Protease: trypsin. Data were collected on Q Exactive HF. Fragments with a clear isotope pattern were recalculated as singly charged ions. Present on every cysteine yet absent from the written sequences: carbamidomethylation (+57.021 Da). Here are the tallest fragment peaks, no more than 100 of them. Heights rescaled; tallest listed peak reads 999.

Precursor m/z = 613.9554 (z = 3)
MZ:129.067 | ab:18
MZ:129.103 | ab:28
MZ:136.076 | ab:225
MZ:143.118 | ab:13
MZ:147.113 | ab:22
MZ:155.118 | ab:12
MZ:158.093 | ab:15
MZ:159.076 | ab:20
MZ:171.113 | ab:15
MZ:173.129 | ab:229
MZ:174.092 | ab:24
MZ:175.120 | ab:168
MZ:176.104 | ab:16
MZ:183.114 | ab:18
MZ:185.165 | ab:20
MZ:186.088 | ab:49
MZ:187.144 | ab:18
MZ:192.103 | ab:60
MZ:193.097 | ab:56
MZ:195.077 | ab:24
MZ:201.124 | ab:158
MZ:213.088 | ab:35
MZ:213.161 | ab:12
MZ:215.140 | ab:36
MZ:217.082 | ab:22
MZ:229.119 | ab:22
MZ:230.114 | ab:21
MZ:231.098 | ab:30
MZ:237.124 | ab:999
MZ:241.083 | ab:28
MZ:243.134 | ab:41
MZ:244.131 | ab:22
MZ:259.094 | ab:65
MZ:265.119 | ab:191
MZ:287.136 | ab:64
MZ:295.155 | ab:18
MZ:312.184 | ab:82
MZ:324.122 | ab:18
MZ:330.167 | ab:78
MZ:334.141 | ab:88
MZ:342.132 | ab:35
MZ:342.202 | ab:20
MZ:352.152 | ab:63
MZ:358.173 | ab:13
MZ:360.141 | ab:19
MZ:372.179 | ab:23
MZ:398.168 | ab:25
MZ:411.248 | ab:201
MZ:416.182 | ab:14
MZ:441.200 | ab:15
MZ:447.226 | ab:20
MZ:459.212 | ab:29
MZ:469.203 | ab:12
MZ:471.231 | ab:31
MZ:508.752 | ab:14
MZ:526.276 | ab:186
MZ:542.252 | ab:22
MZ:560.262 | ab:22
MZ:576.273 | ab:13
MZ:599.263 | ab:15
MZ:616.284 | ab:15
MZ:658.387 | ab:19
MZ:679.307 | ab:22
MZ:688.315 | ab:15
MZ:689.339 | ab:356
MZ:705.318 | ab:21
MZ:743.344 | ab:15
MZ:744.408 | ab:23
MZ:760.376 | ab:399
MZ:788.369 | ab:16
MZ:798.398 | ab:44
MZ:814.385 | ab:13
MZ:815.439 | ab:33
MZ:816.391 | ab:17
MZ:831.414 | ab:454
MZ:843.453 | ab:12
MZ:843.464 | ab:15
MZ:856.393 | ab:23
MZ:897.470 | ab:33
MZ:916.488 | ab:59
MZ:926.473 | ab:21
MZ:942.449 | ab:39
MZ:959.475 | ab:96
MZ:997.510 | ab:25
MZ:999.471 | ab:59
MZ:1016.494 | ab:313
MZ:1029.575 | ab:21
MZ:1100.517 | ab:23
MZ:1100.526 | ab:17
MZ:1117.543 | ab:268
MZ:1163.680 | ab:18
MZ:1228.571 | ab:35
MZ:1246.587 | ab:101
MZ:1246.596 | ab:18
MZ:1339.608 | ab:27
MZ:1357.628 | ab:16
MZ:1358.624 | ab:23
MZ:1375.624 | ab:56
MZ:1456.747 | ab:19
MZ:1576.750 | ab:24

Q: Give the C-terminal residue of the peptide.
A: It is arginine (R).

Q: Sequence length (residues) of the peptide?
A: The peptide has 16 residues.

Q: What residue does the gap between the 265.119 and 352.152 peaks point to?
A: The match is serine (S): gap 87.033, residue mass 87.032.

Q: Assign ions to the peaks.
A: 237.124 a2 | 831.414 y7 | 760.376 y6 | 689.339 y5 | 1016.494 y9 | 1117.543 y10 | 173.129 internal SL-CO | 136.076 Y immonium | 411.248 y3 | 265.119 b2 | 526.276 y4 | 175.120 y1 | 201.124 internal SL | 1246.587 y11 | 959.475 y8 | 334.141 b3-H2O | 330.167 internal SLE | 259.094 internal EE | 287.136 internal TGQ | 352.152 b3 | 999.471 y9-NH3 | 1375.624 y12 | 186.088 internal GQ | 243.134 internal LE | 942.449 y8-NH3 | 215.140 internal LE-CO | 213.088 internal ET-H2O | 1228.571 y11-H2O | 342.132 internal EET-H2O | 471.231 y8-H2O²⁺ | 231.098 internal ET | 459.212 internal SLEE | 241.083 internal EE-H2O | 1100.517 y10-NH3 | 1358.624 y12-H2O+i | 372.179 y6-NH3²⁺ | 679.307 y12-H2O²⁺ | 705.318 b6-H2O | 159.076 internal TG | 447.226 b4-H2O | 360.141 internal EET | 183.114 internal SL-H2O | 295.155 y2-NH3 | 1357.628 y12-H2O | 788.369 y14²⁺ | 688.315 y12²⁺ | 158.093 y1-NH3 | 743.344 y6-NH3 | 416.182 internal ETGQ | 508.752 y9²⁺ | 576.273 b5-H2O | 358.173 internal TGQA | 814.385 y7-NH3

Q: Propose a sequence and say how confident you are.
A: TYSLEETGQAAYDVHR - confident, 99%

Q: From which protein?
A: Crotonyl-CoA reductase (ccr, A0ABY3YVC1), residues 391 to 406.

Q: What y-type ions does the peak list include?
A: y1, y3, y4, y5, y6, y7, y8, y9, y10, y11, y12 and y14.